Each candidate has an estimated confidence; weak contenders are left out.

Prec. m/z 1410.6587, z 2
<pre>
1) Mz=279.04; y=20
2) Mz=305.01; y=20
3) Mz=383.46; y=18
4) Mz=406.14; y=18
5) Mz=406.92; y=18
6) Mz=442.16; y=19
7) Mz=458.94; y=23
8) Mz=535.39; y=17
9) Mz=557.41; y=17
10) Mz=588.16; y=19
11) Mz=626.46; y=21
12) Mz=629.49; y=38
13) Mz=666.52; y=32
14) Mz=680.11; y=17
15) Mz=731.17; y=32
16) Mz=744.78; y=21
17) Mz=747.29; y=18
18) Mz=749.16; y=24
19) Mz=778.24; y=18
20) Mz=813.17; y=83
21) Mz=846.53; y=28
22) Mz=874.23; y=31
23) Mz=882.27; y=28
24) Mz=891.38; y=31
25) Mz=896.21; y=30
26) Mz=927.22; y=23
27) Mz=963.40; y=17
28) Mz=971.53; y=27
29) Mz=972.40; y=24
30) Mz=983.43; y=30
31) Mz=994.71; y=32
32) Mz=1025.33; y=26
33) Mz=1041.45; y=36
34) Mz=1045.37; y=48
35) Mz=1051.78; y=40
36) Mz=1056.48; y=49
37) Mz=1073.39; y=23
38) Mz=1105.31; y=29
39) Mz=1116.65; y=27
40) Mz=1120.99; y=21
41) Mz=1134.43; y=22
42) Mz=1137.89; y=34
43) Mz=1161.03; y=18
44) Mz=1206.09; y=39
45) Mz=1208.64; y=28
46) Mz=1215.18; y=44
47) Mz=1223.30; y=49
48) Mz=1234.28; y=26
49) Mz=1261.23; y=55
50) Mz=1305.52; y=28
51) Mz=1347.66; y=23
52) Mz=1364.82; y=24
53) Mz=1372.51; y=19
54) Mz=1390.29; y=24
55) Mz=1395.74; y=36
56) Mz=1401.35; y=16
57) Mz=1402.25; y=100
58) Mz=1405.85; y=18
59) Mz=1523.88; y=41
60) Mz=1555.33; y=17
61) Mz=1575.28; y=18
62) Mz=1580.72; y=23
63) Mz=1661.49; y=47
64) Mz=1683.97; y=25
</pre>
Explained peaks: {"305.01": "y3+", "406.14": "y4+", "442.16": "b4+", "535.39": "y5+", "666.52": "y6+", "813.17": "y7+", "846.53": "b7+", "891.38": "b16++", "1045.37": "b9+", "1116.65": "b10+ or y20++", "1580.72": "b14+"}
Top candidate: RAVDFQEAQAYADDNSLLFMETSAK
Certainty: 0.90
Formula: C122H186N32O43S; Calculated monoisotopic mass: 2819.3072 Da; Precursor mass error: -1.6 ppm; Share of listed intensity explained: 19%; Backbone bonds with an ion: 10 of 24; Measured neutral mass: 2819.303 Da; Residues whose order the peaks leave open: R1-D4, F5-E7, A8-Q9, A10-D14, N15-S16, S23-K25

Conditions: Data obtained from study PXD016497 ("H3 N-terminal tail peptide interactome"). In terms of species, the sample is from Xenopus laevis. Protease used: trypsin. How were the spectra acquired? On Orbitrap Fusion, using HCD. Low-resolution MS/MS; allow 0.5 m/z on fragment masses.